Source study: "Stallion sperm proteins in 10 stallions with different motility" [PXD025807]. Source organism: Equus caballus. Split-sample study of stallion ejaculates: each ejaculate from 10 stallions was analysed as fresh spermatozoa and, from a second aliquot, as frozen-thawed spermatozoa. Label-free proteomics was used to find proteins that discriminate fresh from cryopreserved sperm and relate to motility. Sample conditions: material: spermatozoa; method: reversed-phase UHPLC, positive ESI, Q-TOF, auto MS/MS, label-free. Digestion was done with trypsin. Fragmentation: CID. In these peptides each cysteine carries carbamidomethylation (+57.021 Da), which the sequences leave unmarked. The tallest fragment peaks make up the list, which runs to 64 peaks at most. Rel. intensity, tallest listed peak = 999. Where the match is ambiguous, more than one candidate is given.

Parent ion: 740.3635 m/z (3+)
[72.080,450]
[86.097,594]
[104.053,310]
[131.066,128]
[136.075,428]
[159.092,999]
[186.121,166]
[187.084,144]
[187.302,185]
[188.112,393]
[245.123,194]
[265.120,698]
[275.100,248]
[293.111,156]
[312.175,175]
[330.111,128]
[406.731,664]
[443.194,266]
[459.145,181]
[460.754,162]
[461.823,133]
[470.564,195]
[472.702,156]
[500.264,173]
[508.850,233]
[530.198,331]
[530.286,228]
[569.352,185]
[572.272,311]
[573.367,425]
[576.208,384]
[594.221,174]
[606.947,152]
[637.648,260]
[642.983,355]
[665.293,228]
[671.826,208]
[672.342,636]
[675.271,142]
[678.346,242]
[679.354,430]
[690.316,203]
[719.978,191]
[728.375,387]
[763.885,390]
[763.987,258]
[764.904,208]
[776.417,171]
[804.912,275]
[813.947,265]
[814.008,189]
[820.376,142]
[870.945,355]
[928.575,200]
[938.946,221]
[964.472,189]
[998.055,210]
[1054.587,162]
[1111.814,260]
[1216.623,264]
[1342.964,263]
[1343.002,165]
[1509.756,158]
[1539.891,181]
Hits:
#1 EYWDVALTVDNHVFFAHR: 99%
Mods: none; Chemical formula: C104H143N27O28; Mass error: +4.1 ppm; Matched intensity: 38%; Source protein: BTB domain-containing protein (LOC100066986, F7A6Z7); Residues: 26-43; Protein's organism: Equus caballus; Precursor neutral mass: 2218.069 Da
Fragment ions: Imm-V at 72.080, Imm-L/I at 86.097, Imm-Y at 136.075, Imm-W at 159.092, a2 at 265.120, b2-H2O at 275.100, b2 at 293.111, y2 at 312.175, y4 at 530.286, b4-H2O at 576.208, b4 at 594.221, y11++ at 671.826, b5-H2O at 675.271, y12++ at 728.375, y13++ at 763.885, y6 at 776.417, y14-NH3++ at 804.912, y15++ at 870.945, y13-NH3 at 1509.756